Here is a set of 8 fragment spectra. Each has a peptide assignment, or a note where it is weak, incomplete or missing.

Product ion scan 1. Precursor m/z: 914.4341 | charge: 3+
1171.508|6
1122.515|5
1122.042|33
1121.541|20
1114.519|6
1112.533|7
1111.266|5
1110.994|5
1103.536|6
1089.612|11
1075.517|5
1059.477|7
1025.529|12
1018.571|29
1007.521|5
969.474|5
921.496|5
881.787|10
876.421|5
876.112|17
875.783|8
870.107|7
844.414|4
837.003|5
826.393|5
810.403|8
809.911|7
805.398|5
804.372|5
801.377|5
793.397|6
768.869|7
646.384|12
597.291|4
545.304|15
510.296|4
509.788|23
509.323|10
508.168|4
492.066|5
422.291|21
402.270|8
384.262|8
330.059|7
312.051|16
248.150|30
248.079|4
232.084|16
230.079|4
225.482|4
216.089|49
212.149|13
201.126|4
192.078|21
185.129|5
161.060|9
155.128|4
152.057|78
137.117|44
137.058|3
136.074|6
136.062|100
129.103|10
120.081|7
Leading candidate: no confident match
Measured neutral mass: 2740.280 Da

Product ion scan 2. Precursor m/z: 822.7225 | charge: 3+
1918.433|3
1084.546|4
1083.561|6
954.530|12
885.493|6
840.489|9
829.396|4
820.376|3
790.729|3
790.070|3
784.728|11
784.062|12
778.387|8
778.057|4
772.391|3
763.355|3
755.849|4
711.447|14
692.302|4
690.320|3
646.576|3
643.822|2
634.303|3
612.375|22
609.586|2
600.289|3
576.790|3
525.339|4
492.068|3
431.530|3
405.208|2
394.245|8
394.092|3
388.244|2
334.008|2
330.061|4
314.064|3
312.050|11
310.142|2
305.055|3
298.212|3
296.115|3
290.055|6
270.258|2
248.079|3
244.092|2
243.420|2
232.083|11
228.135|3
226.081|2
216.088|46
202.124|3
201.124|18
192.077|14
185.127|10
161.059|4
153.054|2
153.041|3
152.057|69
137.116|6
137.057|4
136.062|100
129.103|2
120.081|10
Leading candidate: VQR(+10)PK(+8)EESS(ph)EDENEVSNILR(+10) (55%); alternatively VQR(+10)PK(+8)EES(ph)SEDENEVSNILR(+10) (40%)
Positional isomers that this scan does not fully resolve.
Measured neutral mass: 2465.146 Da
Peak annotations (top candidate):
1918.433|3 = none
1084.546|4 = y9 13C
1083.561|6 = y9
954.530|12 = y8
885.493|6 = b7
840.489|9 = y7
829.396|4 = none
820.376|3 = none
790.729|3 = none
790.070|3 = p-H3PO4(3+)
784.728|11 = none
784.062|12 = none
778.387|8 = none
778.057|4 = none
772.391|3 = none
763.355|3 = none
755.849|4 = none
711.447|14 = y6
692.302|4 = b11(2+)
690.320|3 = none
646.576|3 = none
643.822|2 = none
634.303|3 = none
612.375|22 = y5
609.586|2 = none
600.289|3 = none
576.790|3 = none
525.339|4 = y4
492.068|3 = none
431.530|3 = none
405.208|2 = none
394.245|8 = b3
394.092|3 = none
388.244|2 = none
334.008|2 = none
330.061|4 = none
314.064|3 = none
312.050|11 = none
310.142|2 = none
305.055|3 = none
298.212|3 = y2
296.115|3 = none
290.055|6 = none
270.258|2 = none
248.079|3 = none
244.092|2 = none
243.420|2 = none
232.083|11 = none
228.135|3 = b2
226.081|2 = none
216.088|46 = none
202.124|3 = none
201.124|18 = none
192.077|14 = none
185.127|10 = y1
161.059|4 = none
153.054|2 = none
153.041|3 = none
152.057|69 = none
137.116|6 = none
137.057|4 = none
136.062|100 = none
129.103|2 = none
120.081|10 = none

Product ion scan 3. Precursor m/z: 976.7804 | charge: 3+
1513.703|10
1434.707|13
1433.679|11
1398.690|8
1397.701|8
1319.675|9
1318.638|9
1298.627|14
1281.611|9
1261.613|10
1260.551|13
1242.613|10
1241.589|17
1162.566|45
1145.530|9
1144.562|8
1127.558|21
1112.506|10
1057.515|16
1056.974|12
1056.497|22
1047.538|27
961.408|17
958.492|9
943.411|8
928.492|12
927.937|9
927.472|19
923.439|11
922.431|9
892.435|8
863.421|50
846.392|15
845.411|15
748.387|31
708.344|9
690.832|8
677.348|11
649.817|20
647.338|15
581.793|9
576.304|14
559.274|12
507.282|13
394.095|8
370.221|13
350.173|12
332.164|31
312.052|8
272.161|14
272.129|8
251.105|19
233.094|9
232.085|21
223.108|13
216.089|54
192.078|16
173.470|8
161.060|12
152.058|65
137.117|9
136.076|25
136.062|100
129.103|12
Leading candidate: YSVLQQHAEANGVDGVDALDTAS(ph)HTNK(+8) (98%)
Chemical formula: C113[13C]6H187N34[15N]2O48P; Share of listed intensity explained: 55%; Backbone bonds with an ion: 15 of 26; Measured neutral mass: 2927.319 Da; Residues the ladder does not order: L4-A8, D14-V16, D20-S23, T25-K27
Peak annotations:
1513.703|10 = none
1434.707|13 = none
1433.679|11 = y14-H3PO4
1398.690|8 = b13 13C
1397.701|8 = b13
1319.675|9 = none
1318.638|9 = y13-H3PO4
1298.627|14 = b12
1281.611|9 = b12-NH3
1261.613|10 = y12-H3PO4
1260.551|13 = y11
1242.613|10 = none
1241.589|17 = b11
1162.566|45 = y11-H3PO4
1145.530|9 = y10
1144.562|8 = none
1127.558|21 = b10
1112.506|10 = none
1057.515|16 = b9 13C
1056.974|12 = none
1056.497|22 = b9
1047.538|27 = y10-H3PO4
961.408|17 = y8
958.492|9 = none
943.411|8 = none
928.492|12 = none
927.937|9 = b18(2+)
927.472|19 = b8
923.439|11 = none
922.431|9 = y26(3+)
892.435|8 = b17(2+)
863.421|50 = y8-H3PO4
846.392|15 = none
845.411|15 = none
748.387|31 = y7-H3PO4
708.344|9 = none
690.832|8 = b13-NH3(2+)
677.348|11 = none
649.817|20 = b12(2+)
647.338|15 = y6-H3PO4
581.793|9 = y11-H3PO4(2+)
576.304|14 = y5-H3PO4
559.274|12 = none
507.282|13 = y4
394.095|8 = none
370.221|13 = y3
350.173|12 = b3
332.164|31 = b3-H2O
312.052|8 = none
272.161|14 = none
272.129|8 = int(AEA)
251.105|19 = b2
233.094|9 = b2-H2O
232.085|21 = none
223.108|13 = a2
216.089|54 = none
192.078|16 = none
173.470|8 = none
161.060|12 = none
152.058|65 = none
137.117|9 = y1-H2O
136.076|25 = immonium Y
136.062|100 = none
129.103|12 = none

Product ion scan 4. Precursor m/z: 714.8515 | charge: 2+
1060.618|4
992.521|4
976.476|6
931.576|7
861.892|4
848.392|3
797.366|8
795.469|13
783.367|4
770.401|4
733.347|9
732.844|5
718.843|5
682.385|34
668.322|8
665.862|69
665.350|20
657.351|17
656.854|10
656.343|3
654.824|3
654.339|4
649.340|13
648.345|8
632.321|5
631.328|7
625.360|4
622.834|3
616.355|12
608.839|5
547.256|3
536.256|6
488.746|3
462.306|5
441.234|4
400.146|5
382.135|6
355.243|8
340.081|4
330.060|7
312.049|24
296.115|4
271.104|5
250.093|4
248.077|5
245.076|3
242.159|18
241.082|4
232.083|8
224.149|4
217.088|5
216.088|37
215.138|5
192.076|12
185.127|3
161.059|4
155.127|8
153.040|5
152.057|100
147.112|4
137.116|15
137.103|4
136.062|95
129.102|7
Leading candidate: NS(ph)SEK(+8)LPTELSK(+8) (65%); alternatively NSS(ph)EK(+8)LPTELSK(+8) (30%)
Positional isomers that this scan does not fully resolve.
Measured neutral mass: 1427.688 Da
Peak annotations (top candidate):
1060.618|4 = y9
992.521|4 = none
976.476|6 = b9-H3PO4
931.576|7 = y8
861.892|4 = none
848.392|3 = none
797.366|8 = none
795.469|13 = y7
783.367|4 = none
770.401|4 = none
733.347|9 = none
732.844|5 = none
718.843|5 = none
682.385|34 = y6
668.322|8 = none
665.862|69 = p-H3PO4(2+)
665.350|20 = y6-NH3
657.351|17 = none
656.854|10 = none
656.343|3 = none
654.824|3 = none
654.339|4 = none
649.340|13 = b6-H3PO4
648.345|8 = none
632.321|5 = none
631.328|7 = none
625.360|4 = none
622.834|3 = none
616.355|12 = none
608.839|5 = y11-H3PO4(2+)
547.256|3 = none
536.256|6 = b5-H3PO4
488.746|3 = b9-H3PO4(2+)
462.306|5 = none
441.234|4 = int(LPTE)
400.146|5 = b4-H3PO4
382.135|6 = none
355.243|8 = y3
340.081|4 = none
330.060|7 = none
312.049|24 = none
296.115|4 = none
271.104|5 = b3-H3PO4
250.093|4 = none
248.077|5 = none
245.076|3 = none
242.159|18 = y2
241.082|4 = none
232.083|8 = none
224.149|4 = y2-H2O
217.088|5 = none
216.088|37 = none
215.138|5 = none
192.076|12 = none
185.127|3 = none
161.059|4 = none
155.127|8 = y1
153.040|5 = none
152.057|100 = none
147.112|4 = none
137.116|15 = y1-H2O
137.103|4 = none
136.062|95 = none
129.102|7 = none

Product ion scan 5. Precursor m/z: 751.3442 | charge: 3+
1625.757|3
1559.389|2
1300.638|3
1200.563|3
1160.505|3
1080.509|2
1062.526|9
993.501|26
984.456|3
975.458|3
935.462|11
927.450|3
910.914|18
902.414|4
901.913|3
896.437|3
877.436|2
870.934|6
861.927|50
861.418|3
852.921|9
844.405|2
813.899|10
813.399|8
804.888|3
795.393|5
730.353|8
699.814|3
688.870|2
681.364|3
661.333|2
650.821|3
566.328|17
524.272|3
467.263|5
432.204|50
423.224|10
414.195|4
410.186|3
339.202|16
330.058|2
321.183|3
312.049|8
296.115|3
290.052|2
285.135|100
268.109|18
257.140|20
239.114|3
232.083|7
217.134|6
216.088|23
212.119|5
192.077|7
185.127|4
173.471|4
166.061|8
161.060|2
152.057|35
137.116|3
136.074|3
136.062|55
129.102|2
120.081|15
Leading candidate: FHFPPLDTHS(ph)PTNDVQPGR(+10) (98%)
Chemical formula: C91[13C]6H141N24[15N]4O32P; Share of listed intensity explained: 63%; Backbone bonds with an ion: 12 of 18; Measured neutral mass: 2251.011 Da; Residues the ladder does not order: F1-H2, P4-D7, T8-H9, P17-G18
Peak annotations:
1625.757|3 = y15-H3PO4
1559.389|2 = none
1300.638|3 = y12-H3PO4
1200.563|3 = none
1160.505|3 = y10
1080.509|2 = none
1062.526|9 = y10-H3PO4
993.501|26 = y9
984.456|3 = y17(2+)
975.458|3 = none
935.462|11 = y17-H3PO4(2+)
927.450|3 = none
910.914|18 = y16(2+)
902.414|4 = y16-NH3(2+)
901.913|3 = y16-H2O(2+)
896.437|3 = y8
877.436|2 = none
870.934|6 = none
861.927|50 = y16-H3PO4(2+)
861.418|3 = none
852.921|9 = none
844.405|2 = b15-H3PO4(2+)
813.899|10 = y15-H3PO4(2+) 13C
813.399|8 = y15-H3PO4(2+)
804.888|3 = none
795.393|5 = y7
730.353|8 = none
699.814|3 = y12(2+)
688.870|2 = none
681.364|3 = y6
661.333|2 = int(PPLDTH)
650.821|3 = y12-H3PO4(2+)
566.328|17 = y5
524.272|3 = int(PPLDT)
467.263|5 = y4
432.204|50 = b3
423.224|10 = int(PPLD)
414.195|4 = b3-H2O
410.186|3 = none
339.202|16 = y3
330.058|2 = none
321.183|3 = none
312.049|8 = none
296.115|3 = none
290.052|2 = none
285.135|100 = b2
268.109|18 = none
257.140|20 = a2
239.114|3 = int(TH)
232.083|7 = none
217.134|6 = none
216.088|23 = none
212.119|5 = none
192.077|7 = none
185.127|4 = y1
173.471|4 = none
166.061|8 = none
161.060|2 = none
152.057|35 = none
137.116|3 = none
136.074|3 = none
136.062|55 = none
129.102|2 = none
120.081|15 = immonium F

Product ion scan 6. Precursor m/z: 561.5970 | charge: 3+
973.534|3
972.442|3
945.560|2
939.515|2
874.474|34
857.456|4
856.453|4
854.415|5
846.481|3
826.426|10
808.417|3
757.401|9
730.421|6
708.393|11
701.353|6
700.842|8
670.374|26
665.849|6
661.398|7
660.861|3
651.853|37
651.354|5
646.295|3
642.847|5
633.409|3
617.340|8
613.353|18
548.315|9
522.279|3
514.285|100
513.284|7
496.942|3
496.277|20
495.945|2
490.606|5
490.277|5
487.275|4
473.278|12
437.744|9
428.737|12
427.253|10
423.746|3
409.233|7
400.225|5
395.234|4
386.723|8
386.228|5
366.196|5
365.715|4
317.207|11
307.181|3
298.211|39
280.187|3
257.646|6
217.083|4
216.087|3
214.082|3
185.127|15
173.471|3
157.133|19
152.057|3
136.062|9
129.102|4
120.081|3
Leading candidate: ALS(ph)R(+10)QLS(ph)SGVSEIR(+10) (90%); alternatively ALS(ph)R(+10)QLSS(ph)GVSEIR(+10) (5%)
Positional isomers that this scan does not fully resolve.
Chemical formula: C50[13C]12H113N13[15N]8O28P2; Share of listed intensity explained: 53%; Backbone bonds with an ion: 8 of 13; Measured neutral mass: 1681.769 Da; Residues the ladder does not order: A1-L2, S3-Q5, L6-S7, I13-R14
Peak annotations (top candidate):
973.534|3 = none
972.442|3 = none
945.560|2 = none
939.515|2 = y9-H3PO4
874.474|34 = none
857.456|4 = none
856.453|4 = none
854.415|5 = none
846.481|3 = none
826.426|10 = y8-H3PO4
808.417|3 = none
757.401|9 = y7
730.421|6 = none
708.393|11 = none
701.353|6 = b13-H3PO4(2+) 13C
700.842|8 = b13-H3PO4(2+)
670.374|26 = y6
665.849|6 = none
661.398|7 = b6-H3PO4
660.861|3 = none
651.853|37 = none
651.354|5 = none
646.295|3 = b5
642.847|5 = none
633.409|3 = none
617.340|8 = y11-H3PO4(2+)
613.353|18 = y5
548.315|9 = b5-H3PO4
522.279|3 = none
514.285|100 = y4
513.284|7 = none
496.942|3 = none
496.277|20 = y4-H2O
495.945|2 = none
490.606|5 = none
490.277|5 = none
487.275|4 = none
473.278|12 = none
437.744|9 = none
428.737|12 = none
427.253|10 = y3
423.746|3 = none
409.233|7 = none
400.225|5 = none
395.234|4 = none
386.723|8 = none
386.228|5 = none
366.196|5 = none
365.715|4 = none
317.207|11 = none
307.181|3 = y5(2+)
298.211|39 = y2
280.187|3 = none
257.646|6 = y4(2+)
217.083|4 = int(SE)
216.087|3 = none
214.082|3 = none
185.127|15 = b2
173.471|3 = none
157.133|19 = a2
152.057|3 = none
136.062|9 = none
129.102|4 = none
120.081|3 = none

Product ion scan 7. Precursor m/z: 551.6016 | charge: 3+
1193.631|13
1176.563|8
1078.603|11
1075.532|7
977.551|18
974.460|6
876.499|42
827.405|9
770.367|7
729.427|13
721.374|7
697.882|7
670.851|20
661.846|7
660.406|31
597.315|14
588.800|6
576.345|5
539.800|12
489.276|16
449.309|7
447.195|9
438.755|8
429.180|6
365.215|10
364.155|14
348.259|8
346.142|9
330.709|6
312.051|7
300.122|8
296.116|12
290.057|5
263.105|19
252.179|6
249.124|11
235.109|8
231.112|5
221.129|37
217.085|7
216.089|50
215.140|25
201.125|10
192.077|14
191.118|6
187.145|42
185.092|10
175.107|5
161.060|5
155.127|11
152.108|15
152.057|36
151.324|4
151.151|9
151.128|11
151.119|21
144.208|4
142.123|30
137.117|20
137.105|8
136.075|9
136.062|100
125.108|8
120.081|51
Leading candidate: LTFDTTFS(ph)PNTGK(+8)K(+8) (99%)
Chemical formula: C58[13C]12H110N13[15N]4O26P; Share of listed intensity explained: 56%; Backbone bonds with an ion: 10 of 13; Measured neutral mass: 1651.783 Da; Residues the ladder does not order: F3-D4, P9-N10, G12-K13
Peak annotations:
1193.631|13 = y11-H3PO4
1176.563|8 = y10
1078.603|11 = y10-H3PO4
1075.532|7 = y9
977.551|18 = y9-H3PO4
974.460|6 = y8
876.499|42 = y8-H3PO4
827.405|9 = y7
770.367|7 = y13(2+)
729.427|13 = y7-H3PO4
721.374|7 = y13-H3PO4(2+)
697.882|7 = none
670.851|20 = y12-H3PO4(2+)
661.846|7 = none
660.406|31 = y6
597.315|14 = y11-H3PO4(2+)
588.800|6 = y10(2+)
576.345|5 = none
539.800|12 = y10-H3PO4(2+)
489.276|16 = y9-H3PO4(2+)
449.309|7 = y4
447.195|9 = none
438.755|8 = y8-H3PO4(2+)
429.180|6 = none
365.215|10 = y7-H3PO4(2+)
364.155|14 = int(TFD)
348.259|8 = y3
346.142|9 = int(TFD-H2O)
330.709|6 = y6(2+)
312.051|7 = none
300.122|8 = none
296.116|12 = none
290.057|5 = none
263.105|19 = int(FD)
252.179|6 = none
249.124|11 = int(TF)
235.109|8 = int(FD-CO)
231.112|5 = int(TF-H2O)
221.129|37 = int(TF-CO)
217.085|7 = int(DT)
216.089|50 = none
215.140|25 = b2
201.125|10 = none
192.077|14 = none
191.118|6 = none
187.145|42 = a2
185.092|10 = none
175.107|5 = none
161.060|5 = none
155.127|11 = y1
152.108|15 = none
152.057|36 = none
151.324|4 = none
151.151|9 = none
151.128|11 = none
151.119|21 = none
144.208|4 = none
142.123|30 = none
137.117|20 = y1-H2O
137.105|8 = none
136.075|9 = none
136.062|100 = none
125.108|8 = none
120.081|51 = immonium F

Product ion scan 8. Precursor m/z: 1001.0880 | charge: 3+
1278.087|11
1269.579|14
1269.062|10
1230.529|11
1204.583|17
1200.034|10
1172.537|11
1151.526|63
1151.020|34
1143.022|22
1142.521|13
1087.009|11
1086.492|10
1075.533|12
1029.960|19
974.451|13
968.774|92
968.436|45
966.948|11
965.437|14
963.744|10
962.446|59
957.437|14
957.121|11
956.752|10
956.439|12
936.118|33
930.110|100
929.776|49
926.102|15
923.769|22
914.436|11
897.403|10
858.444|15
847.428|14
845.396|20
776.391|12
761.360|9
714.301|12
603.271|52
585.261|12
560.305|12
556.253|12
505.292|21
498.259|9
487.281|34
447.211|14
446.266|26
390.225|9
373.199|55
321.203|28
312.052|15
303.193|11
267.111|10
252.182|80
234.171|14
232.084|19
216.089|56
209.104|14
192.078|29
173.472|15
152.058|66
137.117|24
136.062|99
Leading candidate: K(+8)TAHNSEADLEES(ph)FNEHELEPSS(ph)PK(+8) (98%)
Chemical formula: C107[13C]12H183N29[15N]4O53P2; Share of listed intensity explained: 48%; Backbone bonds with an ion: 12 of 24; Measured neutral mass: 3000.242 Da; Residues the ladder does not order: K1-H4, S6-E7, E12-E16, L19-E20, P21-S23, P24-K25
Peak annotations:
1278.087|11 = none
1269.579|14 = none
1269.062|10 = none
1230.529|11 = none
1204.583|17 = b11
1200.034|10 = b20(2+)
1172.537|11 = y20-H3PO4(2+)
1151.526|63 = b20-H3PO4(2+) 13C
1151.020|34 = b20-H3PO4(2+)
1143.022|22 = none
1142.521|13 = none
1087.009|11 = b19-H3PO4(2+) 13C
1086.492|10 = b19-H3PO4(2+)
1075.533|12 = b10
1029.960|19 = b18-H3PO4(2+)
974.451|13 = y8
968.774|92 = p-H3PO4(3+) 13C
968.436|45 = p-H3PO4(3+)
966.948|11 = none
965.437|14 = b17-H3PO4(2+)
963.744|10 = none
962.446|59 = b9
957.437|14 = y8-NH3
957.121|11 = none
956.752|10 = none
956.439|12 = y8-H2O
936.118|33 = none
930.110|100 = none
929.776|49 = none
926.102|15 = none
923.769|22 = none
914.436|11 = none
897.403|10 = none
858.444|15 = none
847.428|14 = b8
845.396|20 = y7
776.391|12 = b7
761.360|9 = none
714.301|12 = y6-H2O
603.271|52 = y5
585.261|12 = y5-H2O
560.305|12 = b5
556.253|12 = y9(2+)
505.292|21 = y5-H3PO4
498.259|9 = none
487.281|34 = none
447.211|14 = none
446.266|26 = b4
390.225|9 = none
373.199|55 = none
321.203|28 = y3-H3PO4
312.052|15 = none
303.193|11 = none
267.111|10 = none
252.182|80 = y2
234.171|14 = y2-H2O
232.084|19 = none
216.089|56 = none
209.104|14 = none
192.078|29 = none
173.472|15 = none
152.058|66 = none
137.117|24 = y1-H2O
136.062|99 = none

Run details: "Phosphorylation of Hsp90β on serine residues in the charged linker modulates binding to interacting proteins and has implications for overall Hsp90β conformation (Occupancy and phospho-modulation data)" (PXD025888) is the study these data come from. The origin of the sample is Homo sapiens. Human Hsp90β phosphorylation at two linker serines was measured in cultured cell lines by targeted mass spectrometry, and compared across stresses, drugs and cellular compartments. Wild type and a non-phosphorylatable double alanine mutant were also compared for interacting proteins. Measured on Orbitrap Fusion.